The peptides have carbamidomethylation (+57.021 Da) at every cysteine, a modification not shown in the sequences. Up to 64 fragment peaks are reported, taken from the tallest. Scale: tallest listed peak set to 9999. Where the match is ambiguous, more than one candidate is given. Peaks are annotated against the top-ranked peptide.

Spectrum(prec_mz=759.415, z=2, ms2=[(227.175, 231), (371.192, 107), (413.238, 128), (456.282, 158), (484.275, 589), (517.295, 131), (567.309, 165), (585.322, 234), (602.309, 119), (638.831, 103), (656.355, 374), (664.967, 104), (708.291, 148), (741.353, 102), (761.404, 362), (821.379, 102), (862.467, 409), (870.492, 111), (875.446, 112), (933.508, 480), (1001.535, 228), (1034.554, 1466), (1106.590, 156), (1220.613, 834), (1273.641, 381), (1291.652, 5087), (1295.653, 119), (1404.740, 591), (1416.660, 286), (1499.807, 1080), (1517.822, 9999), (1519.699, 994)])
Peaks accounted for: [(227.175, "b2+"), (371.192, "int LADA"), (413.238, "b4+"), (456.282, "a5+"), (484.275, "b5+"), (517.295, "y5+"), (567.309, "b6-H2O+"), (585.322, "b6+"), (656.355, "b7+"), (862.467, "y7+"), (870.492, "b8+"), (933.508, "y8+"), (1001.535, "b9+"), (1034.554, "y9+"), (1220.613, "y11+"), (1273.641, "y12-H2O+"), (1291.652, "y12+"), (1404.740, "y13+"), (1517.822, "parent+")]
Candidate sequences: {"ILADATAK(+86.04)MVEAAK": "90%"}
Modifications: hydroxyisobutyrylation on K8; Explained intensity: 85%; Bond coverage: 9 of 13; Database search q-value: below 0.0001; Source protein: Talin-1 (Tln1, P26039); Position in protein: 862-875; Order not fixed by the main ion series: V10-K14

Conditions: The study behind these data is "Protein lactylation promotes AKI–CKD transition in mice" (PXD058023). Sampled organism(s): Mus musculus. The sample: material: kidney. Proteins were cut into peptides with trypsin. MS used: timsTOF Pro. Note that fragments of known charge are reported as if singly charged.